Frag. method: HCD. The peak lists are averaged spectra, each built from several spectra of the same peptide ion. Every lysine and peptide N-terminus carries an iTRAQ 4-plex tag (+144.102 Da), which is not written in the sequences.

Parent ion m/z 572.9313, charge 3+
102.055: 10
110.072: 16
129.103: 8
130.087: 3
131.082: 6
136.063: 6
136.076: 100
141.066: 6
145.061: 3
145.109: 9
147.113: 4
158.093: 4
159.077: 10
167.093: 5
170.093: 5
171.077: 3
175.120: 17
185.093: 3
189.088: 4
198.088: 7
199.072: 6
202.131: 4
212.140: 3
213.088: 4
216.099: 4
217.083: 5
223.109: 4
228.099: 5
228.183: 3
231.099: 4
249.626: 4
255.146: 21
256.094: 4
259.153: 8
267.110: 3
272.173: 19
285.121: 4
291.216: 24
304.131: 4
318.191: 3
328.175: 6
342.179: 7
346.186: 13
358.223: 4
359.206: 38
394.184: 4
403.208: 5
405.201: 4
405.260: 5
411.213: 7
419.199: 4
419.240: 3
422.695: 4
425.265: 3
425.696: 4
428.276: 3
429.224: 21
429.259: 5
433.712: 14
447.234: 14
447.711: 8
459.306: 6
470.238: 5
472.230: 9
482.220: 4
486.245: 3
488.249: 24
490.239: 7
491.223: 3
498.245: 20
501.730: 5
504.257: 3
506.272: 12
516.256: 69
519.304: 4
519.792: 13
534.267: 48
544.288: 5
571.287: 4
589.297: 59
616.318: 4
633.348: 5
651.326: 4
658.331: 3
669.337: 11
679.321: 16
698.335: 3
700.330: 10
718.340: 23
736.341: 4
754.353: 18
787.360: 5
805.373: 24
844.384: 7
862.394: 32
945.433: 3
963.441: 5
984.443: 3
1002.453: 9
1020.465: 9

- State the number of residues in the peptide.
  Its length is 16 residues.

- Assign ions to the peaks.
  175.12 (y1+), 272.17 (y2+), 359.21 (y3+), 488.25 (y4+), 589.30 (y5+), 718.34 (y6+), 805.37 (y7+), 862.39 (y8+), 963.44 (y9+), 482.22 (y9++), 1020.47 (y10+), 202.13 (b1+), 259.15 (b2+), 346.19 (b3+), 447.23 (b4+), 534.27 (b5+), 754.35 (b7+), 158.09 (y1-NH3+), 255.15 (y2-NH3+), 342.18 (y3-NH3+), 470.24 (y4-H2O+), 571.29 (y5-H2O+), 700.33 (y6-H2O+), 787.36 (y7-H2O+), 394.18 (y7-H2O++), 844.38 (y8-H2O+), 422.70 (y8-H2O++), 945.43 (y9-H2O+), 1002.45 (y10-H2O+), 501.73 (y10-H2O++), 328.18 (b3-H2O+), 429.22 (b4-H2O+), 516.26 (b5-H2O+), 679.32 (b6-H2O+), 736.34 (b7-H2O+), 318.19 (a3+), 419.24 (a4+), 506.27 (a5+), 131.08 (int. GT-CO), 141.07 (int. GT-H2O), 145.06 (int. GS), 159.08 (int. GT), 171.08 (int. ST-H2O), 185.09 (int. SP), 189.09 (int. ST), 198.09 (int. GTG-H2O), 199.07 (int. SE-H2O), 213.09 (int. ET-H2O), 216.10 (int. GTG), 217.08 (int. SE), 231.10 (int. ET), 102.06 (E immonium), 136.08 (Y immonium), 145.11 (cleaved tag)

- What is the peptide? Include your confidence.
  GGSTSYGTGSETESPR - 99%

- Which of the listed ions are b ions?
  b1, b2, b3, b4, b5 and b7.

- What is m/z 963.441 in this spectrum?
  You are looking at y9+ at m/z 963.441, which corresponds to the last 9 residues (TGSETESPR), charge 1+.

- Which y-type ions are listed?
  y1, y2, y3, y4, y5, y6, y7, y8, y9 and y10.